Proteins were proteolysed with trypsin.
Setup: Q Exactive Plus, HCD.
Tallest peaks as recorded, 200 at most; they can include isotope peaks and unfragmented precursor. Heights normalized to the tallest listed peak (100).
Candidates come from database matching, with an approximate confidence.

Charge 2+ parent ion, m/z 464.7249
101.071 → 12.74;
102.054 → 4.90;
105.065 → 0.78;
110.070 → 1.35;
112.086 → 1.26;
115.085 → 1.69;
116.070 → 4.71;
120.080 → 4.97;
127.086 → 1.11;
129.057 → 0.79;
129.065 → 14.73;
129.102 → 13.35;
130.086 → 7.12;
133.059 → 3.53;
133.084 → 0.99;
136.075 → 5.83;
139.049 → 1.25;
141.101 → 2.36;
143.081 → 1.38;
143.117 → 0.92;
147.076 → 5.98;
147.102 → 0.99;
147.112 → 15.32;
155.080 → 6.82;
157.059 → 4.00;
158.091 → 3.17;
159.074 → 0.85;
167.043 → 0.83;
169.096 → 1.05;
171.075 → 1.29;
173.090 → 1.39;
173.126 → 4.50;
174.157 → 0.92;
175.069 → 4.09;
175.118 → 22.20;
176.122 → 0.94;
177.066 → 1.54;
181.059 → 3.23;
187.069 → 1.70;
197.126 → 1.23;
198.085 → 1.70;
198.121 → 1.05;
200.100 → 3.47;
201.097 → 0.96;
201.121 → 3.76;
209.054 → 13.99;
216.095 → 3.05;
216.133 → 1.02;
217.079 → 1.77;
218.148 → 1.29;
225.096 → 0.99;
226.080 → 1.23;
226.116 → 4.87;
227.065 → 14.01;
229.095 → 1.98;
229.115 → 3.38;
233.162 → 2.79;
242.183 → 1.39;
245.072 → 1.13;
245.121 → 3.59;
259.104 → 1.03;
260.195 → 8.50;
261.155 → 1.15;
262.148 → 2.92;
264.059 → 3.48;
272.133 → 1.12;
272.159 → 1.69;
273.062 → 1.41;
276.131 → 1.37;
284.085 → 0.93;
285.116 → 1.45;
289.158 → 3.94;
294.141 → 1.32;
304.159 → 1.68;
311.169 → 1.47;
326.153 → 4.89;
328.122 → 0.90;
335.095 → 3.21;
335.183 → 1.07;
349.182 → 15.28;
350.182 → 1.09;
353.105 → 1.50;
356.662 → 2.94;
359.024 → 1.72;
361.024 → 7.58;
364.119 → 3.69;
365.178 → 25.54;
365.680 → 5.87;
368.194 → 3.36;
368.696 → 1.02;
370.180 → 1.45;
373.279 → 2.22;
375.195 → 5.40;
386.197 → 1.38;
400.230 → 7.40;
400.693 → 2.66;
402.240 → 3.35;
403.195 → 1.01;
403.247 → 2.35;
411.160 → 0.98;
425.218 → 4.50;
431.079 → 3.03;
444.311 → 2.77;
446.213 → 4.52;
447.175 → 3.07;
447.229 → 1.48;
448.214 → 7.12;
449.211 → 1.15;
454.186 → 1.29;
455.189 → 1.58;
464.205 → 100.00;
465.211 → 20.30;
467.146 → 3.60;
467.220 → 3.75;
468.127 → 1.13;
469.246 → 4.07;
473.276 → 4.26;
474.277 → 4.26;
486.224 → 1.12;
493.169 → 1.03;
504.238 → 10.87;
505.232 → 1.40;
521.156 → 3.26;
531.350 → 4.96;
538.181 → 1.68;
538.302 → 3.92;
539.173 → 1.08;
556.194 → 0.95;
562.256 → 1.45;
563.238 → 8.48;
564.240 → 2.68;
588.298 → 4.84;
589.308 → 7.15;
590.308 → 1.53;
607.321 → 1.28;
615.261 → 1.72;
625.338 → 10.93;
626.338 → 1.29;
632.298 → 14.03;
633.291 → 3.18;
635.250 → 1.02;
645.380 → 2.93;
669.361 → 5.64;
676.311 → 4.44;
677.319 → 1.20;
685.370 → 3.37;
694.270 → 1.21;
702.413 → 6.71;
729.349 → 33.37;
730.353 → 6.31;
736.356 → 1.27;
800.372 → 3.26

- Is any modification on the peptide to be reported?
  No, none to report.

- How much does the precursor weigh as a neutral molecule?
  927.435 Da, i.e. (m/z − 1.00728) × 2.

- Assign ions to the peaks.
  729.349 y6, 365.178 y6++, 175.118 y1, 129.065 b2, 632.298 y5, 101.071 a2, 504.238 y4, 730.353 y6 isotope, 365.680 y6++ isotope, 375.195 y3, 102.054 immonium E, 200.100 b3, 368.194 AAPQ internal, 158.091 y1-NH3, 356.662 y6-NH3++, 400.693 y7++, 304.159 y2, 112.086 immonium R-NH3, 486.224 y4-H2O, 176.122 y1 isotope

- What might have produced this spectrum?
  1) GAAPQEAER 90%

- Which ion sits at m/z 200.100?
  Identity of m/z 200.100: b3 - the first 3 residues (GAA), charge 1+.

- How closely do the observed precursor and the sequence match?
  Compared with the calculated m/z (464.7278), the error amounts to -6.2 ppm.